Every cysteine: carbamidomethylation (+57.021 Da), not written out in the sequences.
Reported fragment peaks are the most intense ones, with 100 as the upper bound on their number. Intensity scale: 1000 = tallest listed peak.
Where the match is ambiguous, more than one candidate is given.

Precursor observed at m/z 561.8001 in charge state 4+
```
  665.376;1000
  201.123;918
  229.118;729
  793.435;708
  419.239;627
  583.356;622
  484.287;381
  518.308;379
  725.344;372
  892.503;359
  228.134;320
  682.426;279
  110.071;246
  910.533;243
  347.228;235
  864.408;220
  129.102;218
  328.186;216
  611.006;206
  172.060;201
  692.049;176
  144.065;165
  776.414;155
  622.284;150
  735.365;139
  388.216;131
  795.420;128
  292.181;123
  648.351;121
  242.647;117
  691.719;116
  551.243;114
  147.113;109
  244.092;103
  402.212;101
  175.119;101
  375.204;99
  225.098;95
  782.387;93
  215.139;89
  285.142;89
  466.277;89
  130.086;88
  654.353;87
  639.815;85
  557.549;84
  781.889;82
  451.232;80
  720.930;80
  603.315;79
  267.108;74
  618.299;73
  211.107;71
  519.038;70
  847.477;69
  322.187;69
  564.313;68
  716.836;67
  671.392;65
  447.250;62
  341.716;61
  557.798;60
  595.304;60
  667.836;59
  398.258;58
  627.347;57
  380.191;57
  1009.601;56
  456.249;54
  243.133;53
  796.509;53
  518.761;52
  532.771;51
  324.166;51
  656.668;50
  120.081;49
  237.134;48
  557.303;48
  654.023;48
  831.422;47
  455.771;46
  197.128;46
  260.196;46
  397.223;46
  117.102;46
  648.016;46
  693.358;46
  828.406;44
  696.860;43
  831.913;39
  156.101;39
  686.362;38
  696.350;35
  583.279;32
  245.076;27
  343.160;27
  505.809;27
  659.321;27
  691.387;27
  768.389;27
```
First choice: (+42.01)-ELEHALEKNEVDLVVHSLK
Probability correct: 99%
Modified residues: acetylation on the N-terminus | Formula: C99H162N26O33 | Calculated mass: 2243.1798 Da | Intensity explained: 45% | Bond coverage: 16 of 18 | From protein: Porphobilinogen deaminase (HMBS, P08397) | Residues: 80-98 | Taxon: Homo sapiens | Neutral mass: 2243.171 Da | Order not fixed by the main ion series: K8-E10
Matched peaks:
- y1, 147.113
- y2, 260.196
- y3, 347.228
- y4, 484.287
- y4²⁺, 242.647
- y5, 583.356
- y5²⁺, 292.181
- y6, 682.426
- y6²⁺, 341.716
- y7²⁺, 398.258
- y8, 910.533
- y8²⁺, 455.771
- y9, 1009.601
- y15²⁺, 847.477
- y16³⁺, 611.006
- y17³⁺, 654.023
- y18³⁺, 691.719
- y18⁴⁺, 519.038
- b1, 172.060
- b2, 285.142
- b4, 551.243
- b5, 622.284
- b6, 735.365
- b7, 864.408
- b10²⁺, 618.299
- b11²⁺, 667.836
- b12²⁺, 725.344
- b13²⁺, 781.889
- b14²⁺, 831.422
- y1-H2O, 129.102
- y1-NH3, 130.086
- y4-H2O, 466.277
- b11-NH3²⁺, 659.321
- b12-NH3²⁺, 716.836
- a1, 144.065
- precursor-H2O⁴⁺, 557.303
- precursor-NH3⁴⁺, 557.549
- internal HAL, 322.187
- internal VHS, 324.166
- internal VDL, 328.186
- internal NEV, 343.160
- internal LEH, 380.191
- internal LEHA, 451.232
- immonium H, 110.071
- precursor-NH3⁴⁺ isotope, 557.798
- y17³⁺ isotope, 654.353
- y18³⁺ isotope, 692.049
- b13²⁺ isotope, 782.387

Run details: The biological source of the sample is Homo sapiens. Peptides were produced with trypsin as the protease. The fragmentation method was HCD.